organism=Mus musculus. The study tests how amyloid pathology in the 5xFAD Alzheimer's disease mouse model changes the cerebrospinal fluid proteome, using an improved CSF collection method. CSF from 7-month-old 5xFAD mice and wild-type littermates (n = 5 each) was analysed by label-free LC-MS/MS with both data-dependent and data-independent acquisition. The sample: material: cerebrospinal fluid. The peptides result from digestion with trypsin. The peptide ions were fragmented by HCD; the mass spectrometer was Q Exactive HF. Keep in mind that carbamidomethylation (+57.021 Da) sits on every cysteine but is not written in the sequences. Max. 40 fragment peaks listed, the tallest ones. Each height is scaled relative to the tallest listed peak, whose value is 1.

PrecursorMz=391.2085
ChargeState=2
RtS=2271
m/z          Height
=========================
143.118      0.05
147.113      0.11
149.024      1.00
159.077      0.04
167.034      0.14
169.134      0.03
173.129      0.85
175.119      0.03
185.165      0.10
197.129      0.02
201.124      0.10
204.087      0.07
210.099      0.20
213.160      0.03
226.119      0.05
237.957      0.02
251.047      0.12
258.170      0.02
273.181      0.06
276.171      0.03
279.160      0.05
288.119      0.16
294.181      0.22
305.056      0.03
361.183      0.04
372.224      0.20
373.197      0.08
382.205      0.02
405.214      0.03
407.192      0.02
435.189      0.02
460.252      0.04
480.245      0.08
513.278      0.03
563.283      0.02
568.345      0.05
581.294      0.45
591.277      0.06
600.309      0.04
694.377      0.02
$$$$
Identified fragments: 147.113 y1 | 294.181 y2 | 480.245 y4 | 581.294 y5 | 694.377 y6 | 201.124 b2 | 276.171 y2-H2O | 405.214 y3-H2O | 563.283 y5-H2O | 173.129 a2 | 382.205 p-H2O²⁺ | 159.077 internal TG | 288.119 internal TGE | 435.189 internal TGEF
Shortlist:
1. SLTGEFK 99%
Formula: C35H56N8O12; Precursor error: +0.9 ppm; Share of listed intensity explained: 45%; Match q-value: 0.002; Taxon: Mus musculus; Termini: one end was not made by the enzyme; Order not fixed by the main ion series: G4-E5